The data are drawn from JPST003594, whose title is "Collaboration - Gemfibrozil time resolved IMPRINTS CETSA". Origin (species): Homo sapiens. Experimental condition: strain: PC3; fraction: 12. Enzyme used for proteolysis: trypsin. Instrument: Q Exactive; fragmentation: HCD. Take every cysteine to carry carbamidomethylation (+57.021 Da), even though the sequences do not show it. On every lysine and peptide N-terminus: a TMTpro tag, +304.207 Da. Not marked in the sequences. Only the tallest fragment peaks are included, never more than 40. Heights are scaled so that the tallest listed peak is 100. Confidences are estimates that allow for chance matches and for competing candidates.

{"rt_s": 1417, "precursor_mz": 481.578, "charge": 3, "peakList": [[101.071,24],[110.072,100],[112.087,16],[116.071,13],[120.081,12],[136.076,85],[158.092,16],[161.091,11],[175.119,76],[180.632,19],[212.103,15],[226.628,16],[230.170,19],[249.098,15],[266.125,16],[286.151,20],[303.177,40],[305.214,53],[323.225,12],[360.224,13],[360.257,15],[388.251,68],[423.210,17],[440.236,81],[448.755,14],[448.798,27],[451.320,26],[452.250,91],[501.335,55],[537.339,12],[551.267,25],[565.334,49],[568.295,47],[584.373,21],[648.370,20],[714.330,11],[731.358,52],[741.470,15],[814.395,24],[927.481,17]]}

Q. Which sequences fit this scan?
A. M[+15.9949]LM[+15.9949]YQHQR [very strong]

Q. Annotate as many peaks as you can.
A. 101.071 Imm-Q; 110.072 Imm-H; 112.087 Imm-R-NH3; 136.076 Imm-Y; 158.092 y1-NH3; 175.119 y1; 266.125 int(QH); 286.151 y2-NH3; 303.177 y2; 305.214 cleaved tag; 423.210 y3-NH3; 440.236 y3; 452.250 b1; 501.335 b2-CH4SO; 537.339 a2; 551.267 y4-NH3; 565.334 b2; 568.295 y4; 648.370 b3-CH4SO; 714.330 y5-NH3; 731.358 y5; 814.395 y6-CH4SO; 927.481 y7-CH4SO